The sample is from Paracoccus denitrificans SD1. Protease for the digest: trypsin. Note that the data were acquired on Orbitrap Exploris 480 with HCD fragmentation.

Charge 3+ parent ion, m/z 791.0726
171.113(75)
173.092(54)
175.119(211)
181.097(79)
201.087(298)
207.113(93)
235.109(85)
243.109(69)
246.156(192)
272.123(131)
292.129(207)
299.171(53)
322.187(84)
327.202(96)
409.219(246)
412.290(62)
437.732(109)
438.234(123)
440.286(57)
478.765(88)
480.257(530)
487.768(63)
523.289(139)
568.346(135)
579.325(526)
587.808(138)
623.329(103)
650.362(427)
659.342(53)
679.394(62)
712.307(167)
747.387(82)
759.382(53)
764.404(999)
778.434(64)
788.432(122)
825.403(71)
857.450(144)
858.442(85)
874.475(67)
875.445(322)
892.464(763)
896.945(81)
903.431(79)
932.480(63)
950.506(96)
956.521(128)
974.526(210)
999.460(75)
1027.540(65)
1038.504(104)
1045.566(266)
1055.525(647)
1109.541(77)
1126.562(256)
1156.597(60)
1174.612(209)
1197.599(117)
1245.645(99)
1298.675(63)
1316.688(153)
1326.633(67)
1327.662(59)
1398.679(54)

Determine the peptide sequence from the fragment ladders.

The 3+ precursor ion, m/z 791.0726, has neutral mass 2370.196 Da.

Stepping through the y ions from the C-terminus, beginning from water plus a proton (19.018):
y1 175.119: +156.101 = R
y2 246.156: +71.037 = A
y3 409.219: +163.063 = Y
y4 480.257: +71.038 = A
y5 579.325: +99.068 = V
y6 650.362: +71.037 = A
y7 764.404: +114.042 = N
y8 892.464: +128.060 = Q
y9 1055.525: +163.061 = Y
y10 1126.562: +71.037 = A
y11 1197.599: +71.037 = A
y12 1326.633: +129.034 = E
Subtracting the last y ion from MH+: 1044.57 = a gap, not read here

b series, read from the N-terminus, starting from a proton (1.007):
b2 171.113: +170.106 = a gap that may be A + V, or G + L/I (this step gives no order)
b? 327.202: +156.089 = a gap that may be R, or G + V (this step gives no order)
b? 440.286: +113.084 = L/I
b? 568.346: +128.060 = Q
b? 788.432: +220.086 = a gap that may be G + Y (this step gives no order)
b? 974.526: +186.094 = a gap that may be W, or S + V (this step gives no order)
b? 1045.566: +71.040 = A
b? 1174.612: +129.046 = E
b? 1245.645: +71.033 = A
b? 1316.688: +71.043 = A

Sequence with mass gaps: {170.106}{156.089}LQ{220.086}{186.094}AEAAYQNAVAYAR. Leu and Ile weigh the same, so both are written L.

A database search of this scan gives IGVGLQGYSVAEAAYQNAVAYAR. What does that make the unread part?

170.106 Da is IG, whose residues add up to 170.106.
156.089 Da is VG, whose residues add up to 156.090.
220.086 Da is GY, whose residues add up to 220.085.
186.094 Da is SV, whose residues add up to 186.100.
The whole peptide comes to 2370.197 Da, against 2370.196 measured.

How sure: 99%
Peak identities: 171.11 b2 | 173.09 int. AE-CO | 175.12 y1 | 201.09 int. AE | 207.11 int. AY-CO | 235.11 int. AY | 243.11 int. QN | 246.16 y2 | 272.12 int. AEA | 292.13 int. YQ | 299.17 int. GLQ | 327.20 b4 | 409.22 y3 | 412.29 a5 | 440.29 b5 | 480.26 y4 | 568.35 b6 | 579.33 y5 | 650.36 y6 | 764.40 y7 | 788.43 b8 | 857.45 b9-H2O | 858.44 b9-NH3 | 892.46 y8 | 956.52 b10-H2O | 974.53 b10 | 1038.50 y9-NH3 | 1045.57 b11 | 1055.53 y9 | 1109.54 y10-NH3 | 1126.56 y10 | 1156.60 b12-H2O | 1174.61 b12 | 1197.60 y11 | 1245.65 b13 | 1298.68 b14-H2O | 1316.69 b14 | 1326.63 y12